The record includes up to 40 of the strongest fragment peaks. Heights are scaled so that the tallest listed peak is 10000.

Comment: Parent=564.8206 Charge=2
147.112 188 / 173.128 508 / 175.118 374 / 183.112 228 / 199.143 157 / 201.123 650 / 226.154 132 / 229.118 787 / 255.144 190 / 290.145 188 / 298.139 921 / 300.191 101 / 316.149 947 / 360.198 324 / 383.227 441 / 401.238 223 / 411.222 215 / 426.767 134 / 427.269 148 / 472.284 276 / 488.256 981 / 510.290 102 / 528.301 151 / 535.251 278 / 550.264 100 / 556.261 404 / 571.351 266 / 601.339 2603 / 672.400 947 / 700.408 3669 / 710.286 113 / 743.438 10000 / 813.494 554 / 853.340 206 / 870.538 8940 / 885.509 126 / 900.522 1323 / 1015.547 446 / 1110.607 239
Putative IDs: {"LDSIVIQQGR": "99%"}
Elemental formula: C48H85N15O16
Error: -2.9 ppm
Explained intensity: 37%
Residues the ladder does not order: Q8-G9
Marked peaks:
147.112 188 "unassigned" / 173.128 508 "unassigned" / 175.118 374 "y1" / 183.112 228 "unassigned" / 199.143 157 "unassigned" / 201.123 650 "a2" / 226.154 132 "unassigned" / 229.118 787 "b2" / 255.144 190 "unassigned" / 290.145 188 "unassigned" / 298.139 921 "b3-H2O" / 300.191 101 "int. SIV" / 316.149 947 "b3" / 360.198 324 "y3" / 383.227 441 "unassigned" / 401.238 223 "unassigned" / 411.222 215 "b4-H2O" / 426.767 134 "unassigned" / 427.269 148 "unassigned" / 472.284 276 "unassigned" / 488.256 981 "y4" / 510.290 102 "b5-H2O" / 528.301 151 "b5" / 535.251 278 "unassigned" / 550.264 100 "unassigned" / 556.261 404 "unassigned" / 571.351 266 "unassigned" / 601.339 2603 "y5" / 672.400 947 "unassigned" / 700.408 3669 "y6" / 710.286 113 "unassigned" / 743.438 10000 "unassigned" / 813.494 554 "y7" / 853.340 206 "unassigned" / 870.538 8940 "unassigned" / 885.509 126 "unassigned" / 900.522 1323 "y8" / 1015.547 446 "y9" / 1110.607 239 "unassigned"

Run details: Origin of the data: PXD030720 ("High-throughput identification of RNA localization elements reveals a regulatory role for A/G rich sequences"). The sample is from Mus musculus. The sample: material: RNA pull-down eluate from differentiated neuronal cell lysate; extract: desthiobiotinylated RNA affinity purification. The protease used was trypsin. Run on Q Exactive HF. The software merged each recognised isotope cluster into one peak at charge 1.